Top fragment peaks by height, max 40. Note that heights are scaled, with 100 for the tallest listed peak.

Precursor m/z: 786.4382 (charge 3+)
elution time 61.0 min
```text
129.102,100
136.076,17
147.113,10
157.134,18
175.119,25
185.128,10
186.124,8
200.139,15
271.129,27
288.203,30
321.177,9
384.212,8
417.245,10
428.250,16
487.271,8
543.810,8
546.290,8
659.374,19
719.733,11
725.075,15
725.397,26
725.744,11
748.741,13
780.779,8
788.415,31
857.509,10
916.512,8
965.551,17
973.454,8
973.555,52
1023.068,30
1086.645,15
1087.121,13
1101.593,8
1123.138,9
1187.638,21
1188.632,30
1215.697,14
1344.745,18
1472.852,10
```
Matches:
1. LAKDSEKLKEEIGKELEELR: 0.99
Formula: C102H177N27O36 | Intensity explained: 28%
Peak annotations:
m/z 788.415: y6
m/z 288.203: y2
m/z 175.119: y1
m/z 659.374: y5
m/z 157.134: a2
m/z 428.250: b4
m/z 748.741: y19+++
m/z 417.245: y3
m/z 185.128: b2
m/z 916.512: y7
m/z 487.271: y8++
m/z 546.290: y4
m/z 543.810: y9++

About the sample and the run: Biological source: Homo sapiens. Experimental condition: clinical group: histologically normal; time: fetal; material: gut; extract: basic reversed-phase peptide fractionation; method: basic reversed-phase fractionation, LTQ Orbitrap Elite; fraction: 04. The sample was digested using trypsin. The spectra were recorded with HCD fragmentation.